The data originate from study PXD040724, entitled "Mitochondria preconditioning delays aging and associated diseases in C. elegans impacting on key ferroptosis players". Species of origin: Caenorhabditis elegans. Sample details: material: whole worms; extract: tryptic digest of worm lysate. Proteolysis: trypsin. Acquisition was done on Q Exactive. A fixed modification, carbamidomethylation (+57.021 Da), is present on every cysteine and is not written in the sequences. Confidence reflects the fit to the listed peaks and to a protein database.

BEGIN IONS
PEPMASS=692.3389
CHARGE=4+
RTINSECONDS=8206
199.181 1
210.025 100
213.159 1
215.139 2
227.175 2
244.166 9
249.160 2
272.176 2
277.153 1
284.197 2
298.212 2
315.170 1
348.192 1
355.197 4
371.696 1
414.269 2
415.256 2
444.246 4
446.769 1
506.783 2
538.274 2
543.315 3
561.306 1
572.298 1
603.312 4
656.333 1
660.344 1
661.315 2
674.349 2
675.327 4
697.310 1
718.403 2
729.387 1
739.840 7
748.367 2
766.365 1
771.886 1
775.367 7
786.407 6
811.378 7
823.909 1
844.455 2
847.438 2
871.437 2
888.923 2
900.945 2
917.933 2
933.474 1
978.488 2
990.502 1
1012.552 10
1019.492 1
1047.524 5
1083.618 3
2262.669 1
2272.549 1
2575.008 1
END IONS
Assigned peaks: 244.17 = y2 +PK, 444.25 = y4 +AE, 543.32 = y5 +V, 729.39 = y6 +W, 786.41 = y7 +G, 933.47 = y8 +F, 990.50 = y9 +G, 1047.52 = y10 +G, 1019.49 = b8, 675.33 = b11++ +CGL, 739.84 = b12++ +E, 775.37 = b13++ +A, 888.92 = b16++ +AVG, 355.20 = y3-H2O, 766.37 = b13-H2O++
Proposed peptide: KSEFYNHICGLEAAVGGFGWVAEPK - very high, 99%
PTMs: only the fixed ones
Calculated mass: 2765.3272 Da
Explained intensity: 25%
Cleavages seen: 12 of 24
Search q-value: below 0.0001